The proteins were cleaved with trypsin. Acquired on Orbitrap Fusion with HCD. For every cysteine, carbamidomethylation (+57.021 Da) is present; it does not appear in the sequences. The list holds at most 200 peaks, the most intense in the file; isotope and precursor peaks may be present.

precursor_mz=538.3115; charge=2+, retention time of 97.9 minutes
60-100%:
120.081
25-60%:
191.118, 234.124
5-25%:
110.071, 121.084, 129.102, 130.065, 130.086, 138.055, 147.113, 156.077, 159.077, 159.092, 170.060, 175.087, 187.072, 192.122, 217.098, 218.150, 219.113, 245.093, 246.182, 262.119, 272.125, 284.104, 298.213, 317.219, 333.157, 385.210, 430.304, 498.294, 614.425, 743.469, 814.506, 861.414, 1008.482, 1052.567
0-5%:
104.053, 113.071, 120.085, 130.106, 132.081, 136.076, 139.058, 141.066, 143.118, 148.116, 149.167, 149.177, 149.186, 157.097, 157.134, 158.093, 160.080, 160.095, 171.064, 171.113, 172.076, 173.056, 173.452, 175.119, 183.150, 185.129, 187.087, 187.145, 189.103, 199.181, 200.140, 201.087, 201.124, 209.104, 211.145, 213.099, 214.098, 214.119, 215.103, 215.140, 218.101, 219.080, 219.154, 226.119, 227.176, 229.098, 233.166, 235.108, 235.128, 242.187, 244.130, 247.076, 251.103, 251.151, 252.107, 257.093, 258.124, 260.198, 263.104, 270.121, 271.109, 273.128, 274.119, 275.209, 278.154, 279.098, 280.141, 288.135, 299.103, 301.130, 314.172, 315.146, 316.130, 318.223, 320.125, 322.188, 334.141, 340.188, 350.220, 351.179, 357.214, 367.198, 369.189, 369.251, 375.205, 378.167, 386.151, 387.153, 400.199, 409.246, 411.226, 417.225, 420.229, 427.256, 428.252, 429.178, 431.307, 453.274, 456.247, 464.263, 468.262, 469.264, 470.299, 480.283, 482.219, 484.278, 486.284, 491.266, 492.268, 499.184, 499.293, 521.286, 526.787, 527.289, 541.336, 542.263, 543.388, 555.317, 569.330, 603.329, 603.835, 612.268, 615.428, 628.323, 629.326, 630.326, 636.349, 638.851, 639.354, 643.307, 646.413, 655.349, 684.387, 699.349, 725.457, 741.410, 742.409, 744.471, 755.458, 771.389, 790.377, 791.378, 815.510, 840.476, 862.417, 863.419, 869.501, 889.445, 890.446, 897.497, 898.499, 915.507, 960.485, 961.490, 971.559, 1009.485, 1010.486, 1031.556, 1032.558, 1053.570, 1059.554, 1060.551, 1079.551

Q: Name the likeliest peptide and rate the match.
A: NFAEALLAVK (0.99)

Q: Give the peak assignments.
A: 120.081 = immonium F, 121.084 = immonium F M+1, 129.102 = y1-H2O, 130.086 = y1-NH3, 130.106 = y1-H2O M+1, 147.113 = y1, 148.116 = y1 M+1, 234.124 = a2, 235.128 = a2 M+1, 245.093 = b2-NH3, 246.182 = y2, 262.119 = b2, 272.125 = internal AEA, 273.128 = internal AEA M+1, 298.213 = internal ALL, 314.172 = internal EAL, 315.146 = b3-H2O, 316.130 = b3-NH3, 317.219 = y3, 318.223 = y3 M+1, 333.157 = b3, 369.251 = internal ALLA, 385.210 = internal AEAL, 427.256 = internal EALL, 430.304 = y4, 431.307 = y4 M+1, 543.388 = y5, 614.425 = y6, 615.428 = y6 M+1, 725.457 = y7-H2O, 743.469 = y7, 744.471 = y7 M+1, 814.506 = y8, 815.510 = y8 M+1

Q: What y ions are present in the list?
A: y1, y2, y3, y4, y5, y6, y7 and y8.